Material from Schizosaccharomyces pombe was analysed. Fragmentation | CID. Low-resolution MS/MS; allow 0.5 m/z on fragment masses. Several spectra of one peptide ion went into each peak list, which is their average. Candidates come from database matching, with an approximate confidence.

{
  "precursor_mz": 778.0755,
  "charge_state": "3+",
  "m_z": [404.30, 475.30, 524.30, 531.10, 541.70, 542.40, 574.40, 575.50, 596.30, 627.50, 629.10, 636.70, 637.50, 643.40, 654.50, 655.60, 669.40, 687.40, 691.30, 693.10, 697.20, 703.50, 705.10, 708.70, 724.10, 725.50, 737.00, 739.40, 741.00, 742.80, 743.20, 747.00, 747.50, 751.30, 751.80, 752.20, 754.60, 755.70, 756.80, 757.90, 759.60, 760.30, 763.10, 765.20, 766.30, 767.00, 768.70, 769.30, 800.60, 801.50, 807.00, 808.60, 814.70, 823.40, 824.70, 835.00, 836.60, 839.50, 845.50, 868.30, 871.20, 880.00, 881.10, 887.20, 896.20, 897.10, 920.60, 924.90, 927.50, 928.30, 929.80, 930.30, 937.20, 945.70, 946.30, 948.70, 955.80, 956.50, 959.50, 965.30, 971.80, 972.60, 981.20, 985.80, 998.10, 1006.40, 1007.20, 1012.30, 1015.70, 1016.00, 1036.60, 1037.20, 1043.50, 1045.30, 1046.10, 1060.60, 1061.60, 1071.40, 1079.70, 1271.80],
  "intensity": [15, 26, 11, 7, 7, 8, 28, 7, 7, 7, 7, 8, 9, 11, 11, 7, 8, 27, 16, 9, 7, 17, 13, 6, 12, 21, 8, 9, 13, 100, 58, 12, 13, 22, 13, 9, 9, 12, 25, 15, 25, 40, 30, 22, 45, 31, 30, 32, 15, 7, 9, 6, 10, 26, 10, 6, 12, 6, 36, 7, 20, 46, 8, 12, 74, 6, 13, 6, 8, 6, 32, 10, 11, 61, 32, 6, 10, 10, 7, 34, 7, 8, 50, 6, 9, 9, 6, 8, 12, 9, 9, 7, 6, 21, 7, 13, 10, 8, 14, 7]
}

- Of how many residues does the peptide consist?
  It contains 21 residues.

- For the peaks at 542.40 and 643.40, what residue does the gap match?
  A difference of 101.00 is observed; it matches threonine (T), residue mass 101.05.

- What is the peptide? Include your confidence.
  1) GSVQAVTFHPTM(ox)PYLLVATQR (firm, 99%)

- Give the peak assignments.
  - y3, 404.30
- y4, 475.30
- b6-H2O, 524.30
- b6, 542.40
- y5, 574.40
- y5 M+1, 575.50
- b7, 643.40
- y6-H2O, 669.40
- y6, 687.40
- y12 2+, 703.50
- b14 2+, 767.00
- y7, 800.60
- y7 M+1, 801.50
- b15 2+, 823.40
- y14 2+, 845.50
- b16 2+, 880.00
- y15 2+, 896.20
- b9, 927.50
- b17 2+, 929.80
- y16 2+, 945.70
- b18 2+, 965.30
- y17 2+, 981.20
- b19 2+, 1015.70
- y18 2+, 1045.30
- y9, 1060.60
- y9 M+1, 1061.60
- b20 2+, 1079.70